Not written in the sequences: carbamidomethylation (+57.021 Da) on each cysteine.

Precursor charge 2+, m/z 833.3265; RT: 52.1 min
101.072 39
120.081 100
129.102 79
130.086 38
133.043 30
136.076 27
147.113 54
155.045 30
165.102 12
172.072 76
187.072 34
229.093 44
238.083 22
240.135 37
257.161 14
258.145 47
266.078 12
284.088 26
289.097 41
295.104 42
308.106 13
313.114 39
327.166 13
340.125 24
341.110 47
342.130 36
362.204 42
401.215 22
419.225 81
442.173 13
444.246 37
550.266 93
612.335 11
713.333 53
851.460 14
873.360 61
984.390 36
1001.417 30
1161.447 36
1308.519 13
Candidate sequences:
1. GNGEFCQCYMGSQK	very strong, 99%
Mods: only the fixed ones | Chemical formula: C67H100N20O24S3 | Precursor mass error: +0.2 ppm | Backbone bonds with an ion: 11 of 13 | Protein: Fibronectin type-III domain-containing protein 3A (Fndc3a, Q8BX90) | Species: Mus musculus | Measured neutral mass: 1664.638 Da
Identified fragments: 120.081 is Imm-F, 550.266 is y5, 419.225 is y4, 129.102 is y1-H2O, 172.072 is b2, 873.360 is y7, 147.113 is y1, 713.333 is y6, 341.110 is b4-NH3, 258.145 is y2-NH3, 229.093 is b3, 362.204 is y3, 289.097 is int CQ, 101.072 is Imm-Q, 130.086 is y1-NH3, 984.390 is y8-NH3, 1161.447 is y9, 187.072 is int GE, 1001.417 is y8, 155.045 is b2-NH3, 133.043 is Imm-C(cam), 136.076 is Imm-Y, 340.125 is b4-H2O, 401.215 is y4-H2O, 257.161 is y2-H2O, 308.106 is int FC, 1308.519 is y10

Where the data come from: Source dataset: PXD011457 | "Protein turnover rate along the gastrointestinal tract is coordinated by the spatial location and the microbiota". Taxon: Mus musculus. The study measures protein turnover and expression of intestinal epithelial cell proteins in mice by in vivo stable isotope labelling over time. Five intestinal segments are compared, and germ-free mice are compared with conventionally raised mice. Conditions of this sample: fraction: SAX fraction pH 11. The proteins had been digested by trypsin. MS/MS fragmentation: HCD.